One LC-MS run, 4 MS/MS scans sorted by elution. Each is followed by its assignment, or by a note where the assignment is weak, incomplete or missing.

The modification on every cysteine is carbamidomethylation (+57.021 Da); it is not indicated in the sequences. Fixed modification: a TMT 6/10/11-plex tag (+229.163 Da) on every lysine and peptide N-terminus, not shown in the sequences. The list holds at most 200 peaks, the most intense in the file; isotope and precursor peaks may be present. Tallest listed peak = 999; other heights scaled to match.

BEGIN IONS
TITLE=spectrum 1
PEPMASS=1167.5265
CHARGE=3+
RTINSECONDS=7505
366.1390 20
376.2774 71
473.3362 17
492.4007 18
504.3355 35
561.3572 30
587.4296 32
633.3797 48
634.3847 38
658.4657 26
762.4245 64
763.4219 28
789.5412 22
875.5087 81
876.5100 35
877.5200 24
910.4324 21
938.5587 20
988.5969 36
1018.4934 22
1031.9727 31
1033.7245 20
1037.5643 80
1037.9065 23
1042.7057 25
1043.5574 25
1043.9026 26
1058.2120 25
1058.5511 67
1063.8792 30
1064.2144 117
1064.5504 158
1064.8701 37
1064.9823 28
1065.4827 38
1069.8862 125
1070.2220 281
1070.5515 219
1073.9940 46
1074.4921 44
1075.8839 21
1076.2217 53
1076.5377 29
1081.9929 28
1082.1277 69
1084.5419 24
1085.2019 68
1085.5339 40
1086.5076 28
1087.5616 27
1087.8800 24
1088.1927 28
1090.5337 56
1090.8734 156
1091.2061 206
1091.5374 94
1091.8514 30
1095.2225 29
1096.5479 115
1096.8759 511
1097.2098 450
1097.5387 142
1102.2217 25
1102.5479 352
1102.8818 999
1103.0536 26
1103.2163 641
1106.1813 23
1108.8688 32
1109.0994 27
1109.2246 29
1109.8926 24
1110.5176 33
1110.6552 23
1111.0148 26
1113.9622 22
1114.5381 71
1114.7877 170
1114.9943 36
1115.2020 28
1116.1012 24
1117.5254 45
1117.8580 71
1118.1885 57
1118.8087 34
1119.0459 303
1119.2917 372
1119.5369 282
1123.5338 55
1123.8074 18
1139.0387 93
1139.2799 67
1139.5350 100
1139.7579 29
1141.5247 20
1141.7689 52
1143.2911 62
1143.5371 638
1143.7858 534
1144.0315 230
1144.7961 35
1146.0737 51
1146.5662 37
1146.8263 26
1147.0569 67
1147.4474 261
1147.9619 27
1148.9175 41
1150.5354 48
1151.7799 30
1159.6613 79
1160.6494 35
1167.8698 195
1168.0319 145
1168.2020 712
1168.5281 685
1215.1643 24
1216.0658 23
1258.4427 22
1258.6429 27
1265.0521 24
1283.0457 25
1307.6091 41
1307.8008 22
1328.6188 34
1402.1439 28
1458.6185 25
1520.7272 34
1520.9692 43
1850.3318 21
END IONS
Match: KAS[Phospho]LT[Phospho]TQS[Phospho]TS[Phospho]NNTNDGNILEEQK
Estimated confidence: 5%
Alternatives: KAS[Phospho]LTTQS[Phospho]TS[Phospho]NNT[Phospho]NDGNILEEQK [5%]; KAS[Phospho]LTT[Phospho]QS[Phospho]TS[Phospho]NNTNDGNILEEQK [5%]; KAS[Phospho]LT[Phospho]TQS[Phospho]TSNNT[Phospho]NDGNILEEQK [5%]
Fragment assignments, assuming the first:
m/z 376.2774: y1+
m/z 504.3355: y2+
m/z 633.3797: y3+
m/z 762.4245: y4+
m/z 875.5087: y5+
m/z 988.5969: y6+
m/z 1159.6613: y8+
m/z 587.4296: b1+
m/z 658.4657: b2+
m/z 938.5587: b4+
m/z 1113.9622: b14++
m/z 1102.5479: b5-NH3+
m/z 1064.9823: b14-H3PO4++
m/z 634.3847: y3+ 13C
m/z 763.4219: y4+ 13C
m/z 876.5100: y5+ 13C
m/z 877.5200: y5+ 13C2
m/z 1065.4827: b14-H3PO4++ 13C

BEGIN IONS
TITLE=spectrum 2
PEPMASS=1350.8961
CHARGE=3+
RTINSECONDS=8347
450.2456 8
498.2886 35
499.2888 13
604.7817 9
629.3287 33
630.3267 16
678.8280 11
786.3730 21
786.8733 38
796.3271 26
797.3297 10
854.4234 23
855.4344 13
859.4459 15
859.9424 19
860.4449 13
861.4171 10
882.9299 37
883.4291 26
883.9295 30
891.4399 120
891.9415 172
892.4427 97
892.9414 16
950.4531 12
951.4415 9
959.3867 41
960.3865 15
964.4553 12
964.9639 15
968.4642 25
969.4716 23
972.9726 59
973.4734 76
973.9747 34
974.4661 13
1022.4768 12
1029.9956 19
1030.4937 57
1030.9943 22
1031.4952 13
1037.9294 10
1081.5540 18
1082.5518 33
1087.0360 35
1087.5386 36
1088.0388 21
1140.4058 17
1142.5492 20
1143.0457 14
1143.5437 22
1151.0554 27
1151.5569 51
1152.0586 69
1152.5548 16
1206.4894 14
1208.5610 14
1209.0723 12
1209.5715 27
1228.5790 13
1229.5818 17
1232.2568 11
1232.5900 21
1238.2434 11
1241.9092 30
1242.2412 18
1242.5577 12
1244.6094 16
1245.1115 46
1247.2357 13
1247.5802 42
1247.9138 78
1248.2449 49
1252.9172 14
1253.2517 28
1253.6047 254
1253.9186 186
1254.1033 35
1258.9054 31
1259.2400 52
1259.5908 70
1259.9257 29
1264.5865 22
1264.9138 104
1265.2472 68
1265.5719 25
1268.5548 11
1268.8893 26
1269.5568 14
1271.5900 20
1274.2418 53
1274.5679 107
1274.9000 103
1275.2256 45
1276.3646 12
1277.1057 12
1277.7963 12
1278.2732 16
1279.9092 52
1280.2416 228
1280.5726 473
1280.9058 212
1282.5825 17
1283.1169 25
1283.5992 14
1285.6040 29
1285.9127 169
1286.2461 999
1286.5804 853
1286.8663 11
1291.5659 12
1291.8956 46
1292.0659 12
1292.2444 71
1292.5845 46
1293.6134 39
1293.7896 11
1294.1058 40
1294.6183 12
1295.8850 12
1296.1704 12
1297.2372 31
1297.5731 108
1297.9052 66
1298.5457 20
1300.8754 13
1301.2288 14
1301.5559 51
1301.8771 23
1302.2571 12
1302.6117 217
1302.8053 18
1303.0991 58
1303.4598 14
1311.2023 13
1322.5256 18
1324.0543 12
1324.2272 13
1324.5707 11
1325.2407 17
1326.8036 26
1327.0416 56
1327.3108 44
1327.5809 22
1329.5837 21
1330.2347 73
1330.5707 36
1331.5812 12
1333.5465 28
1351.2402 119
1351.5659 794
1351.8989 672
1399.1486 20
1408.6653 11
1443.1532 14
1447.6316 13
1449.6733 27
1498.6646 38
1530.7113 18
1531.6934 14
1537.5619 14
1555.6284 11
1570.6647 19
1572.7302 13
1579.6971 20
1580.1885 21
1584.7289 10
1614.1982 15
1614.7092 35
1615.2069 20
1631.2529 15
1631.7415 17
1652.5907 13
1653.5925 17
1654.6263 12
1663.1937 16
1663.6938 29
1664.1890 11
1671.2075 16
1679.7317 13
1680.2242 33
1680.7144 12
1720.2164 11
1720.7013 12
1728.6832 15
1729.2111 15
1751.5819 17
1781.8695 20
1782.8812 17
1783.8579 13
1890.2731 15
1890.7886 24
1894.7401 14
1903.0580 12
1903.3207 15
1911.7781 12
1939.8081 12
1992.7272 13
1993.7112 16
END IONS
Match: ANT[Phospho]MS[Phospho]YT[Phospho]YSFDELNYPLSQQM[Oxidation]LNNNNSHLR
Estimated confidence: 50%
Alternatives: ANT[Phospho]MS[Phospho]YTYS[Phospho]FDELNYPLSQQM[Oxidation]LNNNNSHLR [30%]; ANT[Phospho]MS[Phospho]YTY[Phospho]SFDELNYPLSQQM[Oxidation]LNNNNSHLR [5%]
Protein match: Inner membrane complex protein (PF3D7_1345600, A0A5K1K8Y1)
Fragment assignments, assuming the first:
m/z 854.4234: y7+
m/z 968.4642: y8+
m/z 1081.5540: y9+
m/z 1228.5790: y10+
m/z 678.8280: y11++
m/z 786.3730: y13++
m/z 1781.8695: y15+
m/z 891.4399: y15++
m/z 972.9726: y16++
m/z 1029.9956: y17++
m/z 1151.0554: y19++
m/z 1208.5610: y20++
m/z 1992.7272: b13+
m/z 950.4531: y8-H2O+
m/z 951.4415: y8-NH3+
m/z 859.4459: y15-CH4SO++
m/z 882.9299: y15-NH3++
m/z 964.4553: y16-NH3++
m/z 1142.5492: y19-NH3++
m/z 1570.6647: y25-NH3++
m/z 498.2886: b3-H3PO4+
m/z 629.3287: b4-H3PO4+
m/z 796.3271: b5-H3PO4+
m/z 959.3867: b6-H3PO4+
m/z 1140.4058: b7-H3PO4+
m/z 1303.4598: b8-H3PO4+
m/z 1537.5619: b10-H3PO4+
m/z 1652.5907: b11-H3PO4+
m/z 1894.7401: b13-H3PO4+
m/z 499.2888: b3-H3PO4+ 13C
m/z 630.3267: b4-H3PO4+ 13C
m/z 786.8733: y13++ 13C
m/z 797.3297: b5-H3PO4+ 13C
m/z 855.4344: y7+ 13C
m/z 859.9424: y15-CH4SO++ 13C
m/z 860.4449: y15-CH4SO++ 13C2
m/z 883.4291: y15-NH3++ 13C
m/z 883.9295: y15-NH3++ 13C2
m/z 891.9415: y15++ 13C
m/z 892.4427: y15++ 13C2
m/z 892.9414: y15++ 13C3
m/z 960.3865: b6-H3PO4+ 13C
m/z 964.9639: y16-NH3++ 13C
m/z 969.4716: y8+ 13C
m/z 973.4734: y16++ 13C
m/z 973.9747: y16++ 13C2
m/z 1143.0457: y19-NH3++ 13C
m/z 1143.5437: y19-NH3++ 13C2
m/z 1151.5569: y19++ 13C
m/z 1152.0586: y19++ 13C2
m/z 1152.5548: y19++ 13C3
m/z 1209.0723: y20++ 13C
m/z 1209.5715: y20++ 13C2
m/z 1229.5818: y10+ 13C
m/z 1653.5925: b11-H3PO4+ 13C
m/z 1782.8812: y15+ 13C

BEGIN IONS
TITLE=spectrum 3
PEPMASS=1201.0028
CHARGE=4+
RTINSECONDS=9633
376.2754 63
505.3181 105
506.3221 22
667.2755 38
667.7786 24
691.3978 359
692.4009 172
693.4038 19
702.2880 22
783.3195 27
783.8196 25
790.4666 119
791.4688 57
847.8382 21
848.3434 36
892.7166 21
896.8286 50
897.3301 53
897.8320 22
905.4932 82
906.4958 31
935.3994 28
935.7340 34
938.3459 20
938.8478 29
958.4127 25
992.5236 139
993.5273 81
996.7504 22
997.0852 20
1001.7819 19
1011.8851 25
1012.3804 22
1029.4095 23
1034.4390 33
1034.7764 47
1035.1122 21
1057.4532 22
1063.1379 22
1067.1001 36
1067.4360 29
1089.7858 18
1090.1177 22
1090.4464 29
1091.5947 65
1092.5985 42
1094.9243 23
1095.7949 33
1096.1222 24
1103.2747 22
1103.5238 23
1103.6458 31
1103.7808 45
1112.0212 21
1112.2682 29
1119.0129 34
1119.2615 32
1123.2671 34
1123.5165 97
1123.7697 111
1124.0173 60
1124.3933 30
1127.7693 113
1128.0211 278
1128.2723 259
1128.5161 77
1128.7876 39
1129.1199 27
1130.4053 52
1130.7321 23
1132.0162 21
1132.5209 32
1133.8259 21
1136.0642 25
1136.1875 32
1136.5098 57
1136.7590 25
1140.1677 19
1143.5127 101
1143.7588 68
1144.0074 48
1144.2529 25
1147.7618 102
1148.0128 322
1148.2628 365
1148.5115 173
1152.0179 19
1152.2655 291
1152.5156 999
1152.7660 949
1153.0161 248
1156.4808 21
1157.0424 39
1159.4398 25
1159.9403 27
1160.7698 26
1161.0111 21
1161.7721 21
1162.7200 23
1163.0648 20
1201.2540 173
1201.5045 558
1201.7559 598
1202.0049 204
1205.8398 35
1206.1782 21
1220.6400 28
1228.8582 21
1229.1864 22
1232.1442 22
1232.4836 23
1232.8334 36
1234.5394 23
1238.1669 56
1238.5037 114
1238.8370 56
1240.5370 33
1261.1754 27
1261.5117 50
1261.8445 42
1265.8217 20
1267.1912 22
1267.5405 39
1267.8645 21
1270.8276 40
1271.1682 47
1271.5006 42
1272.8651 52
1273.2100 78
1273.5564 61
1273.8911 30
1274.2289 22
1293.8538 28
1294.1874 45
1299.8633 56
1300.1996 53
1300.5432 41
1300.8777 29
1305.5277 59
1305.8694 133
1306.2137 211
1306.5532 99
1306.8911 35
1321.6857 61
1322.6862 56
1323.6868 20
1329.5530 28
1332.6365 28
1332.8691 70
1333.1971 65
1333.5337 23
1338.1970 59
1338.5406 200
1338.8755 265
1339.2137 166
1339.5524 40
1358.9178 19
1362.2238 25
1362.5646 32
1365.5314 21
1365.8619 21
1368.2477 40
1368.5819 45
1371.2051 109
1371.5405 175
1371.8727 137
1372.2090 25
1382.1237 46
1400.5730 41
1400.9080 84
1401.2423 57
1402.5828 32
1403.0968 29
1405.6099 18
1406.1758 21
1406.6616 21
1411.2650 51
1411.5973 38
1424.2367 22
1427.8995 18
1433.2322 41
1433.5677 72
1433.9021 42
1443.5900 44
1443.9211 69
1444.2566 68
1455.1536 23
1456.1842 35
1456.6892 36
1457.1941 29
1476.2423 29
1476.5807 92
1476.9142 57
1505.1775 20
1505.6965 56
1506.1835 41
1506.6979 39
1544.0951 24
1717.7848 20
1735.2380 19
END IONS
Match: ENRM[Oxidation]S[Phospho]FENS[Phospho]YET[Phospho]FFEKES[Phospho]DISDTEVSDVWEK
Estimated confidence: 50%
Alternatives: ENRM[Oxidation]S[Phospho]FENS[Phospho]YETFFEKES[Phospho]DIS[Phospho]DTEVSDVWEK [20%]; ENRM[Oxidation]S[Phospho]FENS[Phospho]YET[Phospho]FFEKESDIS[Phospho]DTEVSDVWEK [15%]
Protein match: Clathrin light chain (PF3D7_1435500, Q8ILA9)
Fragment assignments, assuming the first:
m/z 376.2754: y1+
m/z 505.3181: y2+
m/z 691.3978: y3+
m/z 790.4666: y4+
m/z 905.4932: y5+
m/z 992.5236: y6+
m/z 1091.5947: y7+
m/z 1220.6400: y8+
m/z 1321.6857: y9+
m/z 1505.1775: y20++
m/z 1443.5900: y29+++
m/z 667.2755: b8++
m/z 896.8286: b11++
m/z 1160.7698: b22+++
m/z 1456.1842: y20-H3PO4++
m/z 783.3195: b10-H3PO4++
m/z 847.8382: b11-H3PO4++
m/z 938.3459: b12-H3PO4++
m/z 1011.8851: b13-H3PO4++
m/z 1476.5807: b18-H3PO4++
m/z 506.3221: y2+ 13C
m/z 667.7786: b8++ 13C
m/z 692.4009: y3+ 13C
m/z 693.4038: y3+ 13C2
m/z 783.8196: b10-H3PO4++ 13C
m/z 791.4688: y4+ 13C
m/z 848.3434: b11-H3PO4++ 13C
m/z 897.3301: b11++ 13C
m/z 897.8320: b11++ 13C2
m/z 906.4958: y5+ 13C
m/z 938.8478: b12-H3PO4++ 13C
m/z 993.5273: y6+ 13C
m/z 1012.3804: b13-H3PO4++ 13C
m/z 1092.5985: y7+ 13C
m/z 1322.6862: y9+ 13C
m/z 1323.6868: y9+ 13C2
m/z 1443.9211: y29+++ 13C
m/z 1444.2566: y29+++ 13C2
m/z 1456.6892: y20-H3PO4++ 13C
m/z 1457.1941: y20-H3PO4++ 13C2

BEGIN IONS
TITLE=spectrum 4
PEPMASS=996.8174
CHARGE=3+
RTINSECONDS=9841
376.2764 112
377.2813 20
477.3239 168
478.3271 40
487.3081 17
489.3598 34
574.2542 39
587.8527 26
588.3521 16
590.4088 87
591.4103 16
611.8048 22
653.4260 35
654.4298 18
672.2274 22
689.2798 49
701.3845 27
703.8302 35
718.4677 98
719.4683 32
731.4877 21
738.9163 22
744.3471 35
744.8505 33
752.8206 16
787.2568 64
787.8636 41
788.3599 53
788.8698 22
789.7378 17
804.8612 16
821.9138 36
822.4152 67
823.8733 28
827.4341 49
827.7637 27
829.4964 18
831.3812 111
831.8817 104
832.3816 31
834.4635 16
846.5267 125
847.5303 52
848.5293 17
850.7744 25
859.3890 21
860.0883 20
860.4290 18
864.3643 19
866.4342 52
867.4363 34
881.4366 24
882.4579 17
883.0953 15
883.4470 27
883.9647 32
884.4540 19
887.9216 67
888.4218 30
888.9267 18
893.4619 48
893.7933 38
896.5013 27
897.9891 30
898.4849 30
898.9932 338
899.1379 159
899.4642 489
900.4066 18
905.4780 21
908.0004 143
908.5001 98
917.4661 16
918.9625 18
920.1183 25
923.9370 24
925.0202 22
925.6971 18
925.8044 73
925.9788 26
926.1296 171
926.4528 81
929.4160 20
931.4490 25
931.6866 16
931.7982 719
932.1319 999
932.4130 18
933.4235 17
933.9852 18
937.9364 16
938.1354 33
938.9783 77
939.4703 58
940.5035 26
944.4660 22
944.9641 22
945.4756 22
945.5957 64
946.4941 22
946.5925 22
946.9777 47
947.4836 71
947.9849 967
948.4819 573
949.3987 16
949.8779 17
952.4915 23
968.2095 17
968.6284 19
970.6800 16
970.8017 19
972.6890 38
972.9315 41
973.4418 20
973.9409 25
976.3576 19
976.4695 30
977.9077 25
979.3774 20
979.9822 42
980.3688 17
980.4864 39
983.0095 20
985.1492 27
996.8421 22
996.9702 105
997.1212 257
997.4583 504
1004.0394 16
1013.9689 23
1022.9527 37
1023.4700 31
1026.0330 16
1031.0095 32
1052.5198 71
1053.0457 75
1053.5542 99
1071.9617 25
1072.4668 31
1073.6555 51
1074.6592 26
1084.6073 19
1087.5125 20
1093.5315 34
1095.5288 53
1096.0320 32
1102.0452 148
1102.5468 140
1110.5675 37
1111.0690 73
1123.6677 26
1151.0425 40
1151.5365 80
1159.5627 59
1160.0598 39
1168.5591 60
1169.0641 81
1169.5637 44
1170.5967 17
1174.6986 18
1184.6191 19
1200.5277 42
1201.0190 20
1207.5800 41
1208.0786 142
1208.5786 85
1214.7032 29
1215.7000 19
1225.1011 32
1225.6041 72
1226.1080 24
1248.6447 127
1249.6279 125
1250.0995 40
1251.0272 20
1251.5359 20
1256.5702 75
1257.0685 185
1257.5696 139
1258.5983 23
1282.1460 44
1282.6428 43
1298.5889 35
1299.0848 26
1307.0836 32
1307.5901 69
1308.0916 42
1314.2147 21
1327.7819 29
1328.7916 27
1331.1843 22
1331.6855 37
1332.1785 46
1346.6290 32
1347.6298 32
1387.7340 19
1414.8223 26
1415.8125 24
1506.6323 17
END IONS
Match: LETGT[Phospho]QLT[Phospho]LST[Phospho]EATGAVQQITK
Estimated confidence: 20%
Alternatives: LETGT[Phospho]QLT[Phospho]LS[Phospho]TEATGAVQQITK [20%]; LETGT[Phospho]QLT[Phospho]LSTEAT[Phospho]GAVQQITK [15%]; LET[Phospho]GTQLT[Phospho]LST[Phospho]EATGAVQQITK [10%]
Fragment assignments, assuming the first:
m/z 376.2764: y1+
m/z 477.3239: y2+
m/z 590.4088: y3+
m/z 718.4677: y4+
m/z 846.5267: y5+
m/z 945.5957: y6+
m/z 1073.6555: y8+
m/z 1174.6986: y9+
m/z 587.8527: y9++
m/z 821.9138: y13++
m/z 1052.5198: b7+
m/z 1346.6290: b9+
m/z 829.4964: y5-NH3+
m/z 1159.5627: y19-H3PO4++
m/z 1248.6447: b9-H3PO4+
m/z 377.2813: y1+ 13C
m/z 478.3271: y2+ 13C
m/z 588.3521: y9++ 13C
m/z 591.4103: y3+ 13C
m/z 719.4683: y4+ 13C
m/z 822.4152: y13++ 13C
m/z 847.5303: y5+ 13C
m/z 848.5293: y5+ 13C2
m/z 946.5925: y6+ 13C
m/z 1074.6592: y8+ 13C
m/z 1160.0598: y19-H3PO4++ 13C
m/z 1347.6298: b9+ 13C

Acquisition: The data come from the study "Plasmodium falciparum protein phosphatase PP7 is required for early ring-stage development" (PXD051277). Sampled organism(s): Plasmodium falciparum 3D7. Experimental condition: strain: 3D7 DiCre PP7-HA:loxP; material: schizonts (saponin-lysed parasite pellet); medium: RPMI 1640 with Albumax II in human erythrocytes; extract: SMOAC phosphopeptide enrichment, basic reversed-phase fractionation; tmt channels: vehicle (DMSO) vs rapamycin-induced PP7 disruption, 5 each; fraction: fraction 4. The protease used was trypsin. Spectra were recorded on Orbitrap Eclipse using CID fragmentation.